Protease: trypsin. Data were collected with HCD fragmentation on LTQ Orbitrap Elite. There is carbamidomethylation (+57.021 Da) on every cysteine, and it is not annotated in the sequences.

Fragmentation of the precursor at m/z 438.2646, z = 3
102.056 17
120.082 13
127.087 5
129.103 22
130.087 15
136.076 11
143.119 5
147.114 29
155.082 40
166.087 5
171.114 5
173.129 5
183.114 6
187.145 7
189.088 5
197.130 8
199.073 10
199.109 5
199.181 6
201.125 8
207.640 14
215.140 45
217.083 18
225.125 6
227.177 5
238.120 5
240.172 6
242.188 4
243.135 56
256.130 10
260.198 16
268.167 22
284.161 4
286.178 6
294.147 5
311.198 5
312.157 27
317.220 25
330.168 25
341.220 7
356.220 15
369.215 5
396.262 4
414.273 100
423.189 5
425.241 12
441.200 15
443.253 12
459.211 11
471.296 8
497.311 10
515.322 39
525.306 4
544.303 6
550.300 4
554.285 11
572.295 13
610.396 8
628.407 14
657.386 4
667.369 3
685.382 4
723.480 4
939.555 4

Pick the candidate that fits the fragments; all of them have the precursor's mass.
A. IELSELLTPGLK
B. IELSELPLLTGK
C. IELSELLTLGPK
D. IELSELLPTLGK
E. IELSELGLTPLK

A = IELSELLTPGLK.

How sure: 0.99
Ions assigned: 102.056 (E immonium), 127.087 (int(PG-CO)), 129.103 (y1-H2O), 130.087 (y1-NH3), 143.119 (int(GL-CO)), 147.114 (y1), 155.082 (int(PG)), 171.114 (int(GL)), 173.129 (int(LS-CO)), 183.114 (int(LS-H2O)), 189.088 (int(SE-CO)), 199.073 (int(SE-H2O)), 199.109 (int(TP)), 199.181 (int(LL-CO)), 201.125 (int(LS)), 207.640 (y4++), 215.140 (a2), 217.083 (int(SE)), 225.125 (b2-H2O), 227.177 (int(LL)), 238.120 (int(TPG-H2O)), 242.188 (y2-H2O), 243.135 (b2), 256.130 (int(TPG)), 260.198 (y2), 268.167 (int(PGL)), 312.157 (int(ELS-H2O)), 317.220 (y3), 330.168 (int(ELS)), 356.220 (b3), 369.215 (int(LTPG)), 396.262 (y4-H2O), 414.273 (y4), 425.241 (b4-H2O), 443.253 (b4), 459.211 (int(ELSE)), 497.311 (y5-H2O), 515.322 (y5), 544.303 (a5), 554.285 (b5-H2O), 572.295 (b5), 610.396 (y6-H2O), 628.407 (y6), 657.386 (a6), 667.369 (b6-H2O), 685.382 (b6), 723.480 (y7-H2O), 939.555 (y9-H2O)